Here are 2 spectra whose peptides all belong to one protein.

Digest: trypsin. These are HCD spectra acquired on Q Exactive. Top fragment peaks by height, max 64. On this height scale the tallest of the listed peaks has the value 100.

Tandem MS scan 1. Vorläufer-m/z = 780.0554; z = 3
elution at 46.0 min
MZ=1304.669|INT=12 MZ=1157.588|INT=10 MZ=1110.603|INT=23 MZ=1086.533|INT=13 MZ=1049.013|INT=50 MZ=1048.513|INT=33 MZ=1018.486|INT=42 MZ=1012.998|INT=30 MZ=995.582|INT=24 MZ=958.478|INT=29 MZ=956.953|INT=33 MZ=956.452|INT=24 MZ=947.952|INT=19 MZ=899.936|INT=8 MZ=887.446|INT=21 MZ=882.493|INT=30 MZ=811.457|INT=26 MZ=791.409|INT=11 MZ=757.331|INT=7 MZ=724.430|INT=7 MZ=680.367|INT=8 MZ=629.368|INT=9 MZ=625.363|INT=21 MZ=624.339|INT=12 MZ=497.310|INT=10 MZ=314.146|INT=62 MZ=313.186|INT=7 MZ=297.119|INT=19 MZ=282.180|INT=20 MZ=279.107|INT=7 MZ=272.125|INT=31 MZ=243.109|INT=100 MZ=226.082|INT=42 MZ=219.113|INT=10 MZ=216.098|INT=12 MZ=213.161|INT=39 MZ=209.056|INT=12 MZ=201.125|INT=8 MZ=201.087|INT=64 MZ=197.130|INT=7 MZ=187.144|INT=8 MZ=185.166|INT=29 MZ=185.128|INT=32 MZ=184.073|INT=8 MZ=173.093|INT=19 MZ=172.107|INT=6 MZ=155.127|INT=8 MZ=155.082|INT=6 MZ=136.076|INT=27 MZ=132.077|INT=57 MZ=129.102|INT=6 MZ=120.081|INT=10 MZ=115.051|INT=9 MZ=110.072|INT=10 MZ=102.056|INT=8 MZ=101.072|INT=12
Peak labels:
  185.128 y_1 +R[Label:13C(6)15N(4)]
  313.186 y_2 +Q
  497.310 y_4 +AL
  625.363 y_5 +Q
  724.430 y_6 +V
  811.457 y_7 +S
  882.493 y_8 +A
  995.582 y_9 +L
  1110.603 y_10 +D
  624.339 y_11²⁺ +H
  1304.669 y_12 +G
  791.409 y_14²⁺ +NY
  956.452 y_17²⁺ +NTD
  1012.998 y_18²⁺ +L
  1048.513 y_19²⁺ +A
  243.109 b_2 +NQ
  314.146 b_3 +A
  956.953 b_18²⁺
  226.082 b_2-NH3
  297.119 b_3-NH3
  947.952 b_18-H2O²⁺
  216.098 NT internal
  101.072 Imm-Q
  110.072 Imm-H
  136.076 Imm-Y
  1049.013 y_19²⁺ M+1
Rank 1: NQALNTDNYGHDLASVQALQR[Label:13C(6)15N(4)] [99%]

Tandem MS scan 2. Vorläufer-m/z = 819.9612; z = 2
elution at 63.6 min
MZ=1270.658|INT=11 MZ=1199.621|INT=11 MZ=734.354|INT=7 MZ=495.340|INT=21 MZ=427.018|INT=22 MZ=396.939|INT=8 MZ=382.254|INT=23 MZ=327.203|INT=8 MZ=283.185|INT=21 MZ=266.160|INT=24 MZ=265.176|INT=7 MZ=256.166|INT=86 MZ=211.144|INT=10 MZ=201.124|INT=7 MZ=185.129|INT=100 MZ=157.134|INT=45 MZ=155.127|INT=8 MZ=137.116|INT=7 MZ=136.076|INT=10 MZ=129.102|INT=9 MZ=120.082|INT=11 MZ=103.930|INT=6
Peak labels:
  155.127 y_1 +K[Label:13C(6)15N(2)]
  283.185 y_2 +Q
  382.254 y_3 +V
  495.340 y_4 +L
  1199.621 y_9
  1270.658 y_10 +A
  185.129 b_2 +LA
  256.166 b_3 +A
  137.116 y_1-H2O
  265.176 y_2-H2O
  266.160 y_2-NH3
  157.134 a_2
  327.203 AALA internal
  120.082 Imm-F
Rank 1: LAALADQWQFLVQK[Label:13C(6)15N(2)] [99%]

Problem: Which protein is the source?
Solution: Spectrin alpha chain, non-erythrocytic 1 (SPTAN1, Q13813, Homo sapiens).